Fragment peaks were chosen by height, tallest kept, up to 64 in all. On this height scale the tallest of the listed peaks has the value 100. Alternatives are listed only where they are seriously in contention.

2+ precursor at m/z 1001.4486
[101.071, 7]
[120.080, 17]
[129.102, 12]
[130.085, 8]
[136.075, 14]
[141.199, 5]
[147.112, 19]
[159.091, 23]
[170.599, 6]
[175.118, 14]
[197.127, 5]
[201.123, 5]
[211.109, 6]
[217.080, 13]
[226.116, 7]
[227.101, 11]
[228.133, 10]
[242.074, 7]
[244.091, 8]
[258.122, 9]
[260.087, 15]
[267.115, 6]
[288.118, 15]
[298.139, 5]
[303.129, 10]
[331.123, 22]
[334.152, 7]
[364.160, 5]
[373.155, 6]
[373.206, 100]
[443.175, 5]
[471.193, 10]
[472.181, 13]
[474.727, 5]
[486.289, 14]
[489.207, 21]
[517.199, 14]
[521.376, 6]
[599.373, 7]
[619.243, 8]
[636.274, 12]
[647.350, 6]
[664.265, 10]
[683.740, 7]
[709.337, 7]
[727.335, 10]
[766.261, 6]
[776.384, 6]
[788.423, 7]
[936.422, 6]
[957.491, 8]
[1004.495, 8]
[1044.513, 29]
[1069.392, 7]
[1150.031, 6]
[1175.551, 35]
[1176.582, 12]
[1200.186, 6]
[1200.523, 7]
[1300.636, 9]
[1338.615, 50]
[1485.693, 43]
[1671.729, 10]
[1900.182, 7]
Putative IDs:
* GSDAWFYMSNEDLLPEK (secure)
Calculated monoisotopic mass: 2000.8826 Da; Share of listed intensity explained: 64%; Bonds covered: 11 of 16; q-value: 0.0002; Residues the ladder does not order: G1-D3, N10-D12, P15-E16
Interpreted peaks: immonium F (120.080), y1-H2O (129.102), y1-NH3 (130.085), immonium Y (136.075), y1 (147.112), immonium W (159.091), int. PE (227.101), b3-H2O (242.074), int. NE (244.091), int. AW (258.122), b3 (260.087), a4 (303.129), b4 (331.123), int. WF (334.152), y3 (373.206), y4 (486.289), a5 (489.207), b5 (517.199), y5 (599.373), a6 (636.274), b6 (664.265), y8 (957.491), y9 (1044.513), y10 (1175.551), y11 (1338.615), y12 (1485.693)

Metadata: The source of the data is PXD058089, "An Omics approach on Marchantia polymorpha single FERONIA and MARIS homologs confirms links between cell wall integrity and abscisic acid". organism=Marchantia polymorpha. The sample: run type: fraction series; material: thallus with rhizoids; pooled conditions: Tak-1, Tak-2, Mpfer-1, Mpmri-1; extract: strong cation exchange fractionation; fraction: SCX fraction 6. Protein cleavage by trypsin. Acquisition details: instrument Q Exactive Plus, fragmentation HCD.